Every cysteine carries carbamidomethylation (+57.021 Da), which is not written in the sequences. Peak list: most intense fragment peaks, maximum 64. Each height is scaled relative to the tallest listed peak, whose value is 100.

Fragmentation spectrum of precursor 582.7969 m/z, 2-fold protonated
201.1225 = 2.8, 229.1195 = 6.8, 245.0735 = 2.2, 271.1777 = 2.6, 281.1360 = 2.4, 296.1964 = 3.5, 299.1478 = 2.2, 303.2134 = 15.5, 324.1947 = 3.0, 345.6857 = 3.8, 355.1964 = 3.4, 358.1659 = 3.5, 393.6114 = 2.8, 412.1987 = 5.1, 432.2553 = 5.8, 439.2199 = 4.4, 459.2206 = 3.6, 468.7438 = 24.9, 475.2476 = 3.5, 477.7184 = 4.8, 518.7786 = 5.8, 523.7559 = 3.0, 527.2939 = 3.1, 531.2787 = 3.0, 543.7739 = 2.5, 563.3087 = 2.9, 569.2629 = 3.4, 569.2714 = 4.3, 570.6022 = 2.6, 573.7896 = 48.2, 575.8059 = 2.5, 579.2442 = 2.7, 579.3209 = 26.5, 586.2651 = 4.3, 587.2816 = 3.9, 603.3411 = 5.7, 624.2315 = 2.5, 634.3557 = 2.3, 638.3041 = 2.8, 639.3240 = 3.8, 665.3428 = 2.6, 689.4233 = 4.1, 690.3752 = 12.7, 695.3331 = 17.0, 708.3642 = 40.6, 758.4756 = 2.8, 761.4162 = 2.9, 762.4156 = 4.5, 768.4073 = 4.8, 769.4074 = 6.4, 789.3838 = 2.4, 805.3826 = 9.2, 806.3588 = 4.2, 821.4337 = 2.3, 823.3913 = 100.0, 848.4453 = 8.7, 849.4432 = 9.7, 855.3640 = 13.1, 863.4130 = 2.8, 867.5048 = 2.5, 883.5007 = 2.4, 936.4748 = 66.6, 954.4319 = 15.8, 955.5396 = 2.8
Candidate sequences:
1. EVLDEFEKR (99%)
Modified residues: none
Chemical formula: C51H81N13O18
Theoretical neutral mass: 1163.5823 Da
Intensity explained: 64%
Cleavages seen: 6 of 8
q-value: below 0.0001
Order not shown by the fragments: E1-V2, K8-R9
Peak labels:
m/z 823.3913: y6
m/z 936.4748: y7
m/z 573.7896: p-H2O++
m/z 708.3642: y5
m/z 579.3209: y4
m/z 468.7438: y7++
m/z 303.2134: y2
m/z 805.3826: y6-H2O
m/z 229.1195: b2
m/z 432.2553: y3
m/z 412.1987: y6++
m/z 439.2199: b4-H2O
m/z 586.2651: b5
m/z 806.3588: y6-NH3
m/z 345.6857: y5-H2O++
m/z 324.1947: b3-H2O
m/z 201.1225: a2
m/z 245.0735: int. DE

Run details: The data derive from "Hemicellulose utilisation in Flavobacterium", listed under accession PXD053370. Sample from Flavobacterium sp. F52. Experimental condition: material: whole cells; medium: minimal A medium with glucose. The digest was prepared with trypsin. Data were collected on Orbitrap Fusion.